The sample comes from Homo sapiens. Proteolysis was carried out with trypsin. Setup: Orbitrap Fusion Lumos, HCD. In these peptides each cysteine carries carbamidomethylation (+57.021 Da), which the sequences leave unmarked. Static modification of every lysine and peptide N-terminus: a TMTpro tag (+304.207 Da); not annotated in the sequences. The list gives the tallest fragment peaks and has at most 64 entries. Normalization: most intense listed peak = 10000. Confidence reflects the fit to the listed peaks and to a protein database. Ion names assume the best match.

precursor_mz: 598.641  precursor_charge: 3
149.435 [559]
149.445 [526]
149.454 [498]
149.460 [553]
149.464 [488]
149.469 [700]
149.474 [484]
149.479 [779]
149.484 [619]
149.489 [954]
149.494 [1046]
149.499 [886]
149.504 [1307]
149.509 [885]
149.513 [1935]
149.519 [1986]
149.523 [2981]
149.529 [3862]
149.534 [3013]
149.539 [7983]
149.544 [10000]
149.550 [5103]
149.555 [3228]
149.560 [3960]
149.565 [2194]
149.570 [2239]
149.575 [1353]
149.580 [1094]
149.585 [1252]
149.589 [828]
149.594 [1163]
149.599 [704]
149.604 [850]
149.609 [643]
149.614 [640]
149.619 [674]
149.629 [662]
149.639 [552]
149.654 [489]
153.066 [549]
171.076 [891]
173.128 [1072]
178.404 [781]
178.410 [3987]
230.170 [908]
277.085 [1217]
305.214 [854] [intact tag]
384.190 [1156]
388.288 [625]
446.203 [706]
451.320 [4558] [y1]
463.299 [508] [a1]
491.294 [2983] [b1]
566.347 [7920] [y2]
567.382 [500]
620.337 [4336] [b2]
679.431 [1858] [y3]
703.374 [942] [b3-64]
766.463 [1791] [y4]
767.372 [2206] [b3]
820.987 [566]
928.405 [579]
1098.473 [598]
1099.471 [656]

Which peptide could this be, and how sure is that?
  WEM(+15.99)CTSIDK (confidence 99%)